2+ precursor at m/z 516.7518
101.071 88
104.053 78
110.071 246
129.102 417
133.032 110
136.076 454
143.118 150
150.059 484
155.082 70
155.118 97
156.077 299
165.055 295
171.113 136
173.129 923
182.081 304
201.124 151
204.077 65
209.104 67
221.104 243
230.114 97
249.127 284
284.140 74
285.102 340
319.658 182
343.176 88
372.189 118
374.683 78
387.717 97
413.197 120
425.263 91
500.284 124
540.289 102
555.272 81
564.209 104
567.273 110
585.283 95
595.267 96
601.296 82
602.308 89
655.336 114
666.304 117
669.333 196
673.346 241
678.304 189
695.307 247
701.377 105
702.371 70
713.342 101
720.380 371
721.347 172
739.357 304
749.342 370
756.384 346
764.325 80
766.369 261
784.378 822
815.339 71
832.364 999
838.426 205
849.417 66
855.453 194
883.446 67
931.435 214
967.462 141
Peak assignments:
y1 +M	150.059
y2 +V	249.127
b2 +M(ox)H	285.102
b3 +K	413.197
b5 +AT	585.283
b6 +Q	713.342
b7 +A	784.378
b8 +V	883.446
b2-CH4SO	221.104
b5-H2O	567.273
b5-H2O(2+)	284.140
b7-CH4SO	720.380
b7-H2O	766.369
a7	756.384
a8	855.453
internal ATQA	372.189
imm(Q)	101.071
imm(M)	104.053
imm(H)	110.071
Assignment: M(ox)HKATQAVM (prob. 99%)
Formula: C42H73N13O13S2 | Theoretical neutral mass: 1031.4892 Da | Mass error: -0.2 ppm | Share of listed intensity explained: 34% | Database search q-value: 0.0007 | Protein match: Trifunctional enzyme subunit alpha, mitochondrial (ech-1.2, Q9GYT0) | Location: 283-291 | Organism: Caenorhabditis elegans | Measured neutral mass: 1031.489 Da | Order not fixed by the main ion series: M1-H2, A4-T5

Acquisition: The origin of the sample is Caenorhabditis elegans. Recorded for this sample: strain: syp-4::ha(ie29); gfp::cosa-1(meIs8); genotype: HA-tagged SYP-4, GFP-tagged COSA-1; material: meiotic nuclei from germline; time: young adult (48 hours after L1); medium: peptone-enriched nematode growth medium with E. coli OP50; treatment: bait: anti-HA antibody (SYP-4::HA); extract: anti-HA immunoprecipitation, in-gel digestion. Digested with chymotrypsin.